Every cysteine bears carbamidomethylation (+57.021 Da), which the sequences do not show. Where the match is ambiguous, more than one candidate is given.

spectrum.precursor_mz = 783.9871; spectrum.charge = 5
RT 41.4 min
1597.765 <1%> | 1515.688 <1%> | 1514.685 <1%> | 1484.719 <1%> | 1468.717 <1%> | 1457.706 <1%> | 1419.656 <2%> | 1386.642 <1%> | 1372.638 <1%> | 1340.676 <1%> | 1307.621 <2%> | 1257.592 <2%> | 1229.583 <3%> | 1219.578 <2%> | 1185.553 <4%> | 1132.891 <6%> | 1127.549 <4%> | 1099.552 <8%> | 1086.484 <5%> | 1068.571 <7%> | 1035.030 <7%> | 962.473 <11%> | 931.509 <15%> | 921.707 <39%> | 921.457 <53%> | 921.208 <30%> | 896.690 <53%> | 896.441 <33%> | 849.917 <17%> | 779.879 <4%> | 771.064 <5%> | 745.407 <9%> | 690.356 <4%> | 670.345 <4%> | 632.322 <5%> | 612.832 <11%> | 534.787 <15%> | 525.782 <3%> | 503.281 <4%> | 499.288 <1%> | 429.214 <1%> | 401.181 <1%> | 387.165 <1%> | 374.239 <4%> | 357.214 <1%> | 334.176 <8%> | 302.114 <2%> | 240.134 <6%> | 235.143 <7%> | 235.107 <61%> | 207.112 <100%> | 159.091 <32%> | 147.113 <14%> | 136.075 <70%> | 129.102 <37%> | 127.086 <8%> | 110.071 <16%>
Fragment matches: 110.071 -> imm(H); 129.102 -> y1-H2O; 136.075 -> imm(Y); 147.113 -> y1; 159.091 -> imm(W); 207.112 -> a2; 235.107 -> b2; 302.114 -> int. WD; 334.176 -> b3; 357.214 -> y3-NH3; 374.239 -> y3; 387.165 -> int. AEW; 401.181 -> int. VWD; 429.214 -> int. EWL; 499.288 -> int. LEKQ; 503.281 -> y4; 525.782 -> y9-H2O++; 534.787 -> y9++; 612.832 -> y11++; 632.322 -> y5; 670.345 -> y12++; 745.407 -> y6; 849.917 -> y15++; 931.509 -> y8; 1068.571 -> y9; 1219.578 -> b10; 1419.656 -> b12; 1468.717 -> y13; 1597.765 -> y14
Ranked matches:
* AYVWDNNKDLAEWLEKQLTEEDGVHSVIEENIK via the M+1 peak [85%]
Mods: none
Molecular formula: C174H264N44O59
Calculated mass: 3913.9010 Da
Explained intensity: 60%
Backbone bonds with an ion: 16 of 32
Protein match: Acetyl-CoA carboxylase 1 (ACACA, Q13085)
Protein positions: 2261-2293
Species: Homo sapiens
Precursor neutral mass: 3914.899 Da (M+1 peak)
Residues the ladder does not order: A1-Y2, W4-L10, A11-E12, W13-L18, G23-V24, S26-V27, N31-I32

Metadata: The sample was prepared from Homo sapiens. The digest was prepared with trypsin. Fragmentation mode: HCD.